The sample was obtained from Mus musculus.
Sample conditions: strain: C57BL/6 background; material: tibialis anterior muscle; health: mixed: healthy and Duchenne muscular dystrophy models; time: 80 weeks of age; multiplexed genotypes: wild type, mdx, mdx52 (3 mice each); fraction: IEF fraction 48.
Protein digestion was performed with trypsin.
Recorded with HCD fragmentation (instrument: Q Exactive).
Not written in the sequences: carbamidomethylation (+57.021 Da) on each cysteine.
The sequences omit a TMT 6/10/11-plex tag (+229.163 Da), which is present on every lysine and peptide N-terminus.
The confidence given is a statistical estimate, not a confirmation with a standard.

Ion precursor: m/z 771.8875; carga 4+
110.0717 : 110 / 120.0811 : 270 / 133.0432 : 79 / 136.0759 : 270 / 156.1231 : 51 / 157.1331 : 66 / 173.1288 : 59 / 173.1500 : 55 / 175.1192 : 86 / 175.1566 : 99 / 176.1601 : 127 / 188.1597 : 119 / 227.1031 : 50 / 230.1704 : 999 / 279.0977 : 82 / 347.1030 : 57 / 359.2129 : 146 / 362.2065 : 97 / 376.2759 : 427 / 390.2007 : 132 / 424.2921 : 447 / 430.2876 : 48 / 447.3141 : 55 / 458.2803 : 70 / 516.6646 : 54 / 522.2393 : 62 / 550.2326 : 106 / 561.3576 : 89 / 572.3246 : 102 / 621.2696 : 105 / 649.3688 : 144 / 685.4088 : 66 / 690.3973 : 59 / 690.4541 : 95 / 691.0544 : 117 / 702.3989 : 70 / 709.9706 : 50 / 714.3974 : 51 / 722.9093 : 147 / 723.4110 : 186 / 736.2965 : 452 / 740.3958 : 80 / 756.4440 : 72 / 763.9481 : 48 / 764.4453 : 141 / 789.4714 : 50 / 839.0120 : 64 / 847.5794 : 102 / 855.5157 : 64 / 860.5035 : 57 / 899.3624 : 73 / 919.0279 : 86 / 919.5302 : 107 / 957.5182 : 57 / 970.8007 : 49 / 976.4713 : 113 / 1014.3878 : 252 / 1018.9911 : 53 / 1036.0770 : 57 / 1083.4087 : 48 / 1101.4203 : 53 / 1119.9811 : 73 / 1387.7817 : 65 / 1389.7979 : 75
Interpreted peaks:
120.08 → immonium F
133.04 → immonium C(cam)
136.08 → immonium Y
230.17 → tag ion
279.10 → internal-DY
347.10 → internal-CAD
362.21 → a1
376.28 → y1
390.20 → b1
424.29 → y3 2+
516.66 → y7 3+
522.24 → a2
550.23 → b2
621.27 → b3
691.05 → y11 3+
709.97 → y6 2+
736.30 → b4
839.01 → y8 2+
847.58 → y3
899.36 → b5
919.03 → y9 2+
919.53 → y9 2+ isotope
1014.39 → b6
1036.08 → y11 2+
1083.41 → b7-H2O
1101.42 → b7
Suggested sequence: CCADYDSFCEEVKDNKK
Confidence in the match: 99%
Mods: only the fixed ones | Mass error: +1.1 ppm | Cleavages seen: 13 of 16 | Observed mass: 3083.521 Da